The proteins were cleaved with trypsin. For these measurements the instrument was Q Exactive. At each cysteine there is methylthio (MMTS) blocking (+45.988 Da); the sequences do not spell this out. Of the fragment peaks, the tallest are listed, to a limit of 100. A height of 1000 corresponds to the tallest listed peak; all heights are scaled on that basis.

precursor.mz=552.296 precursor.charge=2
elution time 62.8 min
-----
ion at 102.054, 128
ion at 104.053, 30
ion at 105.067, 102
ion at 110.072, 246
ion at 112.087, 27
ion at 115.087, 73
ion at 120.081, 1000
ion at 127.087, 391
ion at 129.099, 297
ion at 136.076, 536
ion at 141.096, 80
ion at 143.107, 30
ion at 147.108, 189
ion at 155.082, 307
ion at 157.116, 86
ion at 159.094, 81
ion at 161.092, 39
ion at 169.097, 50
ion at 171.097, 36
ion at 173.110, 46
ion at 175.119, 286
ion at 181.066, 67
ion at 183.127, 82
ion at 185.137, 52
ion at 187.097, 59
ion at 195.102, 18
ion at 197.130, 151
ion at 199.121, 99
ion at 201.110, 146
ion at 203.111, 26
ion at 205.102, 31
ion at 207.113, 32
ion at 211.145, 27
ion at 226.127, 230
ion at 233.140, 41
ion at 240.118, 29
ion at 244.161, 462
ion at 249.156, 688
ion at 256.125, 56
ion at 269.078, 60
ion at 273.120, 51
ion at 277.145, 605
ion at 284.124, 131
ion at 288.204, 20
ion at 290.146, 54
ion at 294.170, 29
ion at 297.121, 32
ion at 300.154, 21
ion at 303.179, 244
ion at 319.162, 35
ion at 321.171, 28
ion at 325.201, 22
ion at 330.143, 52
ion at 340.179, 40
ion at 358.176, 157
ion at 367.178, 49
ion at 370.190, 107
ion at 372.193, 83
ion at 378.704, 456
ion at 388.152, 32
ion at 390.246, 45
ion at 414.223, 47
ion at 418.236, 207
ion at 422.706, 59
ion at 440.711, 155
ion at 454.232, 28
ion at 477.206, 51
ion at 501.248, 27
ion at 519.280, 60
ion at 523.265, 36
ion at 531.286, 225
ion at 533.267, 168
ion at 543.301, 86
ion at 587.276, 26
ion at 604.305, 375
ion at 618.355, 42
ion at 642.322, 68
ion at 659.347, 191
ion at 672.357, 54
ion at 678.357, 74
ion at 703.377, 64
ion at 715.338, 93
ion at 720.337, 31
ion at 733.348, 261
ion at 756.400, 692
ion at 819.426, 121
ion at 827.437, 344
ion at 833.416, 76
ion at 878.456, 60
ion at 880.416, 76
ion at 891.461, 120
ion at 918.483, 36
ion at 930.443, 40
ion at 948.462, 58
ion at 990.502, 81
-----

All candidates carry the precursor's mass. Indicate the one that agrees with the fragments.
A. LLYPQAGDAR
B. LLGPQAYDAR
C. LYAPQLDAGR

The answer is C. b and y ions matched to peaks: 3 for A, 2 for B and 9 for C.

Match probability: 99%
Interpreted peaks: immonium R-NH3 (112.087), immonium Y (136.076), y1 (175.119), int(LDA) (300.154), y3 (303.179), y6-H2O(2+) (321.171), y7-NH3(2+) (370.190), y7(2+) (378.704), y8(2+) (414.223), int(PQLD) (454.232), y5 (531.286), y6-NH3 (642.322), y6 (659.347), y7 (756.400), y8 (827.437), y9 (990.502)